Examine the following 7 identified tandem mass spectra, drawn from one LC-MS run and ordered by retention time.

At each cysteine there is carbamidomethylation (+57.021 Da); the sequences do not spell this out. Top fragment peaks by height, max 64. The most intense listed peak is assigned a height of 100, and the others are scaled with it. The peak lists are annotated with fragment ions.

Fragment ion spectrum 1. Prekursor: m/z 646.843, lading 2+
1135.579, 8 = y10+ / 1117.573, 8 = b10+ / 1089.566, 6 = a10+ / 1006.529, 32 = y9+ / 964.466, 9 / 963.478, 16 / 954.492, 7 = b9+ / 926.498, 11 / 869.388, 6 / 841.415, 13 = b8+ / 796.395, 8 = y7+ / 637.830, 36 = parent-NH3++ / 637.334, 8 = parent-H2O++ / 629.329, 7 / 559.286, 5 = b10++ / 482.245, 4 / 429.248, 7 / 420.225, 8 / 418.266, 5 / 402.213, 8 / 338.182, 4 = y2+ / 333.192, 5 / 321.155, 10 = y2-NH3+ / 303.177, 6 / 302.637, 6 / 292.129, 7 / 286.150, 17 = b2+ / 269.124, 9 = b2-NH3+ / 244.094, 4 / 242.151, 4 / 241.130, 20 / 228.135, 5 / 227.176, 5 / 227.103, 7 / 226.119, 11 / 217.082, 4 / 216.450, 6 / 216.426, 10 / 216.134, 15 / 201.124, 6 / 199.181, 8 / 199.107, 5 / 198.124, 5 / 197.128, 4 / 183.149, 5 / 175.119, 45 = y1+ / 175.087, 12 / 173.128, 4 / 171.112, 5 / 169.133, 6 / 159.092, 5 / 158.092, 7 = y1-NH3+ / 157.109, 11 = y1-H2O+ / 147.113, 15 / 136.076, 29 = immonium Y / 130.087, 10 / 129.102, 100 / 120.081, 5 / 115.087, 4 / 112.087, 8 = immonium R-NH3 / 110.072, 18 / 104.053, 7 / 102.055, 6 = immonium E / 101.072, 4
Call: REPLSSGNIYR with an M+1 precursor
Conf.: confident, 99%
Theoretical neutral mass: 1290.6680 Da
Intensity explained: 39%
Protein match: Fibrillin 2 (EmuJ_001054000, A0A068YKN2)

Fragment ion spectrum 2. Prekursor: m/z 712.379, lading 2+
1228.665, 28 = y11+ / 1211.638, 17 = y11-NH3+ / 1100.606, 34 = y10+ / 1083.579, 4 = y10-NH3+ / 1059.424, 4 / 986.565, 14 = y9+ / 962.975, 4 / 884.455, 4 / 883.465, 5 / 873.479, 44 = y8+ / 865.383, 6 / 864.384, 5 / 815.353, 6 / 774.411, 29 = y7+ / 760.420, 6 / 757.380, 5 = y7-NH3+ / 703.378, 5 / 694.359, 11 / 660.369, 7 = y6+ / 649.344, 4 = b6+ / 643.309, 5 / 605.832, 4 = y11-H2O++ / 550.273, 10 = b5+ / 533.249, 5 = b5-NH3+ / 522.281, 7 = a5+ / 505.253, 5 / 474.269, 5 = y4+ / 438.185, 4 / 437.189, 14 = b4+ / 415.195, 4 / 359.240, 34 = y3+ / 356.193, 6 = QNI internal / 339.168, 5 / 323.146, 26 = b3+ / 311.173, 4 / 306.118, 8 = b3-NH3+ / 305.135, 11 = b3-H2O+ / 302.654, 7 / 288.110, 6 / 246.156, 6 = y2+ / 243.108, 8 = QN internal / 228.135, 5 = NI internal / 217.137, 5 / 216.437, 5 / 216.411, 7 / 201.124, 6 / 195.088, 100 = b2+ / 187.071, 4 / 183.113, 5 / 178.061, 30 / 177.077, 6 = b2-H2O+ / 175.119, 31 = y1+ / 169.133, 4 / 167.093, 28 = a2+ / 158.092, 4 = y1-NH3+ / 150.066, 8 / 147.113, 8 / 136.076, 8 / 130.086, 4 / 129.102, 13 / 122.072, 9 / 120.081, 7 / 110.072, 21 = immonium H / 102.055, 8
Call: GHQNIVNSVDIAR with an M+1 precursor
Conf.: confident, 99%
Theoretical neutral mass: 1421.7375 Da
Intensity explained: 70%
Protein match: U5 small nuclear ribonucleoprotein 40 kDa protein (EmuJ_000472000, A0A068XZ51)

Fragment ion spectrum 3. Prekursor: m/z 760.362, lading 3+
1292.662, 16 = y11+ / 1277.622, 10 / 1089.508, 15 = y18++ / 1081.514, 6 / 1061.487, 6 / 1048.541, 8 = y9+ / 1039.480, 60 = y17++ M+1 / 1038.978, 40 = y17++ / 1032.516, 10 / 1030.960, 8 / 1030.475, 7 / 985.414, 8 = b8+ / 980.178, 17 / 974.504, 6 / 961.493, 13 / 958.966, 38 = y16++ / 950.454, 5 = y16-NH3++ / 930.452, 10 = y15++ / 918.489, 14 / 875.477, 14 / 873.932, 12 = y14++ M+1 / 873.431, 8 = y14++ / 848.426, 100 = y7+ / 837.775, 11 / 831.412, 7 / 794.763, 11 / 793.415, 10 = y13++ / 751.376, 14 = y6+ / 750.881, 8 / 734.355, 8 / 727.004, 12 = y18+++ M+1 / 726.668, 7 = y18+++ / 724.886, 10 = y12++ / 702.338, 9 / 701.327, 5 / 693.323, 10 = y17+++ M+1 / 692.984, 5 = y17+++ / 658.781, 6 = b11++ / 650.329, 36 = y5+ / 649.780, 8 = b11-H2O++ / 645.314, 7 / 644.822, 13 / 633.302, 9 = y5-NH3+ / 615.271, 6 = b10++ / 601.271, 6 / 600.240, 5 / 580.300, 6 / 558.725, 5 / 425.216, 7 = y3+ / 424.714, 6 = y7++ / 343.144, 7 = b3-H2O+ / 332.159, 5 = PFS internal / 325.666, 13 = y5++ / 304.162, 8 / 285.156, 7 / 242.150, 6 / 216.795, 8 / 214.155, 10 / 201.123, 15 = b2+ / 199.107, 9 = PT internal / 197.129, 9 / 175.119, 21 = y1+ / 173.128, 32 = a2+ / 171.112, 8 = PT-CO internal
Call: VTCGNCHRPFSIPTPQSYR with an M+2 precursor
Conf.: confident, 99%
Theoretical neutral mass: 2276.0579 Da
Intensity explained: 69%
Protein match: Phosphatidylinositol-4,5-bisphosphate 4-phosphatase (EmuJ_000284000, A0A068XZ18)

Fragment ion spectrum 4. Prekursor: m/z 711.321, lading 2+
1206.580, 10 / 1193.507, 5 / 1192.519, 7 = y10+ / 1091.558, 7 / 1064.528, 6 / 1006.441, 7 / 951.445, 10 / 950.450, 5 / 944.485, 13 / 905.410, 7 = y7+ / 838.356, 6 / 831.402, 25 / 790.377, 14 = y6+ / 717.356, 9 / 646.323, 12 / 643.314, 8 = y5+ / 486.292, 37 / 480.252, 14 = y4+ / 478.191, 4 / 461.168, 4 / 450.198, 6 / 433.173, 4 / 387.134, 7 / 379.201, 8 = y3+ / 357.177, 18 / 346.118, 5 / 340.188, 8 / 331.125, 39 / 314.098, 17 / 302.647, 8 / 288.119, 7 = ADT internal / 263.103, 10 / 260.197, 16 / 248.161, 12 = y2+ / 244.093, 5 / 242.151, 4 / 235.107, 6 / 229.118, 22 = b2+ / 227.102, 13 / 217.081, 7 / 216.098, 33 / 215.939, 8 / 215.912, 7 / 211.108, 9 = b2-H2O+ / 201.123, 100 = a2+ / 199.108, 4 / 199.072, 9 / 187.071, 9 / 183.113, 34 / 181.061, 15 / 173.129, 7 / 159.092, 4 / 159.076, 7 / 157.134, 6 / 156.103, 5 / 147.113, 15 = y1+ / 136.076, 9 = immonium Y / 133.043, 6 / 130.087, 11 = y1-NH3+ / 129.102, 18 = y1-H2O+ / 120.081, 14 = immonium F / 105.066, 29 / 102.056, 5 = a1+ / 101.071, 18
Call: EVADTDFYTMTK with an M+1 precursor
Conf.: confident, 99%
Theoretical neutral mass: 1419.6228 Da
Intensity explained: 34%
Protein match: Guanine nucleotide binding protein subunit beta (A0A068Y1S0)

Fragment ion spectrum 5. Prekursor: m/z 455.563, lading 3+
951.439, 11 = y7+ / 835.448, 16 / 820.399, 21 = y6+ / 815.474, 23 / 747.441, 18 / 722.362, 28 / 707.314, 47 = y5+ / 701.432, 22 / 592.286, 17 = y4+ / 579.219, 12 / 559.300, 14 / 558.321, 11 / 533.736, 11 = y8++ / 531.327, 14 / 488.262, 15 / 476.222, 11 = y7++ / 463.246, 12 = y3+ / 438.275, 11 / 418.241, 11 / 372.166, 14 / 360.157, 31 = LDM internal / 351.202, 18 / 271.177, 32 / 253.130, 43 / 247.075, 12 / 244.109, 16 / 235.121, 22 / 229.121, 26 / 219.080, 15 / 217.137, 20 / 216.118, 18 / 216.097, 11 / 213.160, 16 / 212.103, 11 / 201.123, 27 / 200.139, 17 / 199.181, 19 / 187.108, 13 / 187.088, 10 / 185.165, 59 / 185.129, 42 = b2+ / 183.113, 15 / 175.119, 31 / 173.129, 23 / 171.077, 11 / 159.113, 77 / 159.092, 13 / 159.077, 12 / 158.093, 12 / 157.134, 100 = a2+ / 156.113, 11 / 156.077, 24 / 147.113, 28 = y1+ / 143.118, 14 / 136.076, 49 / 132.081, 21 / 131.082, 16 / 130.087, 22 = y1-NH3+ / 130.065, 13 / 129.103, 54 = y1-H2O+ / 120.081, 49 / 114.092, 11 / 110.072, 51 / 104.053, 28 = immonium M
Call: ALLDMIDECRK with an M+1 precursor
Conf.: confident, 99%
Theoretical neutral mass: 1362.6636 Da
Intensity explained: 29%
Protein match: Gamma taxilin (EmuJ_001150300, A0A068YNW0)

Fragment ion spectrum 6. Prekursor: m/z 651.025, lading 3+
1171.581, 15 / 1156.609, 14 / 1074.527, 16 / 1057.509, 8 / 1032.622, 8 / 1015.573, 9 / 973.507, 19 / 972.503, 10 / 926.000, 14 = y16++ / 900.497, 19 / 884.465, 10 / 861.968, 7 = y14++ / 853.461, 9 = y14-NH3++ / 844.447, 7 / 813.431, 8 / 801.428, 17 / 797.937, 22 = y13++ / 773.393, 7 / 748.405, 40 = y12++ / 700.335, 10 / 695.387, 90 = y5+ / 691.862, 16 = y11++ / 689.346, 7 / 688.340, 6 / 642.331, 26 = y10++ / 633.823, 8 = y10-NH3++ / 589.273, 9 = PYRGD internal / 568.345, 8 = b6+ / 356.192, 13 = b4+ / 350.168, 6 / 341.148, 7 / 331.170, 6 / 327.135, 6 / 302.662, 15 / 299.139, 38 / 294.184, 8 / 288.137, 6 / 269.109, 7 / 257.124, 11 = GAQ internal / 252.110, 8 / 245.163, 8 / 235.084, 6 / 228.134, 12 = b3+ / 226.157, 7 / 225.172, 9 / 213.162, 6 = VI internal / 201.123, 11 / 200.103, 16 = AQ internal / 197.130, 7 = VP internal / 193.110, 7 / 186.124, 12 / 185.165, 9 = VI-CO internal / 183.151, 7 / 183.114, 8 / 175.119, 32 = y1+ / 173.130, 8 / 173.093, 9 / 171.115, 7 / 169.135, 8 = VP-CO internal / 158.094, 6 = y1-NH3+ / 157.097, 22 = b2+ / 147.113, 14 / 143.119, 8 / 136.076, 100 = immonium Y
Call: VGAQVIVPYRGDPYFIR with an M+1 precursor
Conf.: confident, 99%
Theoretical neutral mass: 1949.0523 Da
Intensity explained: 54%
Protein match: NADH dehydrogenase [ubiquinone] 1 alpha subcomplex subunit 9, mitochondrial (EmuJ_000915700, A0A068YH34)

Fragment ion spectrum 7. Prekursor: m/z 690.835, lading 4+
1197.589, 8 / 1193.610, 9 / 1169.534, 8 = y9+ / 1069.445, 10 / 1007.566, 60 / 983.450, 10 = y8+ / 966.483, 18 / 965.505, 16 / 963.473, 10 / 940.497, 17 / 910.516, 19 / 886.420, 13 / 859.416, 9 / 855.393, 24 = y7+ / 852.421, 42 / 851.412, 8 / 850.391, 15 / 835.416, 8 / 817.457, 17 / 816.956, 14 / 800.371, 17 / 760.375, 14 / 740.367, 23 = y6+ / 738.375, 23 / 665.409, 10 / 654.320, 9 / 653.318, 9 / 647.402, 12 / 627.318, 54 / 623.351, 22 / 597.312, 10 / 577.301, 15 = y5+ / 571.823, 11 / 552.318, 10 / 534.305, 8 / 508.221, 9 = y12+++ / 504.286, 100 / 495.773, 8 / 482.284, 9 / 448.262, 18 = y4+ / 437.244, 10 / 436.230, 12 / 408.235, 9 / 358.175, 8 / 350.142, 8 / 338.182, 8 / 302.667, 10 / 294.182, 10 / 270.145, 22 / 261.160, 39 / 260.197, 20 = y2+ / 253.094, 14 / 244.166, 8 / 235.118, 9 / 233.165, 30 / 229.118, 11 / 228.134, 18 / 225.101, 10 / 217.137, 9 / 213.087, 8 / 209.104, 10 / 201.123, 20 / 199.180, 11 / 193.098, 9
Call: LAPDHKDIFISHDTWQDYEGMLK with an M+1 precursor
Conf.: fairly confident, 90%
Theoretical neutral mass: 2758.3061 Da
Intensity explained: 12%
Protein match: Phospholipase B-like (EmuJ_000220500, A0A087W0Z8)

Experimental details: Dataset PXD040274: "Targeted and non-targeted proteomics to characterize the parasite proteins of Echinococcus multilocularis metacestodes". The biological material was derived from Echinococcus multilocularis. Experimental condition: material: metacestode vesicle tissue; method: nanoLC C18, Q Exactive, data-dependent label-free. Proteolysis: trypsin. Fragment ions were generated by HCD.